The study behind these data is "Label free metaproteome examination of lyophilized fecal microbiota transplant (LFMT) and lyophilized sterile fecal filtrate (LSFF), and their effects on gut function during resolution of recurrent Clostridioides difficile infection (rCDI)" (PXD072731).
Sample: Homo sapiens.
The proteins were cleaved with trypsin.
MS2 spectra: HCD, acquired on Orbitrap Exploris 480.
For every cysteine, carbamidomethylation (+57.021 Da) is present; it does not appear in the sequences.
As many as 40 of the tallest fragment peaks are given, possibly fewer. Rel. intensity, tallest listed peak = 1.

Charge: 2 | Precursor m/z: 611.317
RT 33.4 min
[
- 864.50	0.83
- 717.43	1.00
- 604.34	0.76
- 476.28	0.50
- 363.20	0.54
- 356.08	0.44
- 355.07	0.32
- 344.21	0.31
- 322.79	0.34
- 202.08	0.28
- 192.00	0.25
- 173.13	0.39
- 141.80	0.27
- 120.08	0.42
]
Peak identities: 717.43: y6, 864.50: y7, 604.34: y5, 363.20: y3, 476.28: y4, 120.08: immonium F, 202.08: a2
Best match: NDQFIQISTR
Reliability: secure, 99%
Competing matches: none
Intensity explained: 65%
Bond coverage: 5 of 9
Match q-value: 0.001
Organism: Homo sapiens
Residues whose order the peaks leave open: N1-Q3, S8-R10